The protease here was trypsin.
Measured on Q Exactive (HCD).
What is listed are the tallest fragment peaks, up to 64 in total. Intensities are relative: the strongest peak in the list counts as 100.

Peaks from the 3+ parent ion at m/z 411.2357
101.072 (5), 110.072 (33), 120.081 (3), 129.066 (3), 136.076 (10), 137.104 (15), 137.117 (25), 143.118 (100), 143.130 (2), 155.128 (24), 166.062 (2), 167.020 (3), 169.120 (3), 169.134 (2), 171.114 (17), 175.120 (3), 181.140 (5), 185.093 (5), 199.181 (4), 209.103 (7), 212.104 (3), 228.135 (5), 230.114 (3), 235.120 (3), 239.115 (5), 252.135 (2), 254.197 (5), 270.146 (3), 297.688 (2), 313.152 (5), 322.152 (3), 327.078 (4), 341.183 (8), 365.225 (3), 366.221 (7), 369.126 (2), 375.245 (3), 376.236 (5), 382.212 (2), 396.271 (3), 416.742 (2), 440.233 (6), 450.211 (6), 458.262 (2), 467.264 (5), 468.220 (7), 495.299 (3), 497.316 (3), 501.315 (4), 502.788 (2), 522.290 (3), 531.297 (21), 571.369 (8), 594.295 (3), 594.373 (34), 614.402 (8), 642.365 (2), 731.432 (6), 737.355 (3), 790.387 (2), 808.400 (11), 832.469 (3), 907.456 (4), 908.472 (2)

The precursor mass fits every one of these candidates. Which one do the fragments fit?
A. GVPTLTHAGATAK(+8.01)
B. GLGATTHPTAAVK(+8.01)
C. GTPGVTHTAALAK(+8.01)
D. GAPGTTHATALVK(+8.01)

Candidate B.

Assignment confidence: firm
Peak annotations: 101.072 is internal GA-CO | 110.072 is imm(H) | 129.066 is internal GA | 137.117 is y1-H2O | 143.118 is a2 | 155.128 is y1 | 171.114 is b2 | 212.104 is internal GAT-H2O | 228.135 is b3 | 230.114 is internal GAT | 235.120 is internal HP | 239.115 is internal TH | 252.135 is internal PTA-H2O | 254.197 is y2 | 270.146 is internal PTA | 297.688 is y6²⁺ | 341.183 is internal PTAA | 366.221 is y7²⁺ | 382.212 is b5-H2O | 396.271 is y4 | 416.742 is y8²⁺ | 458.262 is y9-H2O²⁺ | 467.264 is y9²⁺ | 497.316 is y5 | 502.788 is y10²⁺ | 522.290 is y11-H2O²⁺ | 531.297 is y11²⁺ | 594.373 is y6 | 731.432 is y7 | 832.469 is y8 | 907.456 is b10